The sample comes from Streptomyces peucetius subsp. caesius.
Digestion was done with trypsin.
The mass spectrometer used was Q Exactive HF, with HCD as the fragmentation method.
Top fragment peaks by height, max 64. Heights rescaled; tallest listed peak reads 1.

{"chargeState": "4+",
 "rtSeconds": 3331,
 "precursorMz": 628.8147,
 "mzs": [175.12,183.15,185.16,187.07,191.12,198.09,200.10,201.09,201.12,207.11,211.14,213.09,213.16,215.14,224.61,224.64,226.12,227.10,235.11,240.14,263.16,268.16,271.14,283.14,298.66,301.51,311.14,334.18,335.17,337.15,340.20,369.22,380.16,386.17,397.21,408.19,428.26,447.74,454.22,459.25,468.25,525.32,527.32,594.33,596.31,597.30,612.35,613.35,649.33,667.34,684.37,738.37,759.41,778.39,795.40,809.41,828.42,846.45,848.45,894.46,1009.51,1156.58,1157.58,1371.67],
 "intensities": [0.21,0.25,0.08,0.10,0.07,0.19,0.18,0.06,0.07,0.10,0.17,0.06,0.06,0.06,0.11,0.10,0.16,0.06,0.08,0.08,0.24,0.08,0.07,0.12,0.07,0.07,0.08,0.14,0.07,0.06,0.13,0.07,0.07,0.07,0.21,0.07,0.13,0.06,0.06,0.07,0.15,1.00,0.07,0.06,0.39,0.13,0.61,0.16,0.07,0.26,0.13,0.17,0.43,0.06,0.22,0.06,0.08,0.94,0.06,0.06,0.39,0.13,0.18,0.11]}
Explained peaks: 175.12 [y1 +R], 894.46 [y8], 447.74 [y8^2+], 200.10 [b2 +[Carbamidomethyl]-AA], 596.31 [b6], 667.34 [b7 +A], 795.40 [b9 +GA], 649.33 [b7-H2O]
Call: [Carbamidomethyl]-AAPLGEAGAAQVGSAFYSFSPAMVR
Est. probability: 35%
Next best: n/a
Measured neutral mass: 2511.230 Da